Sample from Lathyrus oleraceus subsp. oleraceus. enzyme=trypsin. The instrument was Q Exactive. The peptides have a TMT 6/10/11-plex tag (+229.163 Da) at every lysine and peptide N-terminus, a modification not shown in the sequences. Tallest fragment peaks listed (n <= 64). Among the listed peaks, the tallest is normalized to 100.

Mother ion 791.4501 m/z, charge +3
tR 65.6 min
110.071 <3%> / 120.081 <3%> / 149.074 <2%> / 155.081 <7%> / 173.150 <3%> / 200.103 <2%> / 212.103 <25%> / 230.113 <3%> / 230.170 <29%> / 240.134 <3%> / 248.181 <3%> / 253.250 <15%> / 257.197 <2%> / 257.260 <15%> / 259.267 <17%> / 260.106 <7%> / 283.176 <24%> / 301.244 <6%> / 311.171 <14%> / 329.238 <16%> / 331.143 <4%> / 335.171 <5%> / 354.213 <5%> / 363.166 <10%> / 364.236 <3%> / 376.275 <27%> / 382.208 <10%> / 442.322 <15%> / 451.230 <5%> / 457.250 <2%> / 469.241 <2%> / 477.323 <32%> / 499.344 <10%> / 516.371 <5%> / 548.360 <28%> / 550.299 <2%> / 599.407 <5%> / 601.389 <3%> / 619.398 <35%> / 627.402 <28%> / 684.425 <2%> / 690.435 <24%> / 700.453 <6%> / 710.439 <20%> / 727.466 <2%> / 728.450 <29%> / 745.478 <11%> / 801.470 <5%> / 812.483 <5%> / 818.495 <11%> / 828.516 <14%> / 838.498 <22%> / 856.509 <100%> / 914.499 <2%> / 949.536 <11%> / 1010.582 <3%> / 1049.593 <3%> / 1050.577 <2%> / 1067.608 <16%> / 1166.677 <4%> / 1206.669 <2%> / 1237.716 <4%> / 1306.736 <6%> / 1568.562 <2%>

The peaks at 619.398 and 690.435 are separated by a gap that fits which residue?
The residue matching the gap of 71.037 is alanine (A), residue mass 71.037.

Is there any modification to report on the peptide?
No, nothing to report.

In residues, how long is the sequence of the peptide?
The peptide has 20 residues.

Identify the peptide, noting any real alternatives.
VLGQTQPGGVASVMQAAATK - high

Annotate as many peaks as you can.
y1 376.275, y2 477.323, y3 548.360, y4 619.398, y5 690.435, y6 818.495, y7 949.536, y10 1206.669, b1 329.238, b2 442.322, b3 499.344, b4 627.402, b5 728.450, b6 856.509, b8 1010.582, b9 1067.608, b10 1166.677, b11 1237.716, y4-18 601.389, y6-17 801.470, b5-18 710.439, b6-18 838.498, b9-18 1049.593, b9-17 1050.577, b12-18 1306.736, a1 301.244, a4 599.407, a5 700.453, a6 828.516, internal PG 155.081, internal QA 200.103, internal PGG 212.103, internal QT 230.113, internal MQ 260.106, internal PGGV 311.171, internal MQA 331.143, internal PGGVA 382.208, internal PGGVAS 469.241, cleaved tag 230.170

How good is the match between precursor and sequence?
The expected m/z is 791.4506, making the error -0.6 ppm.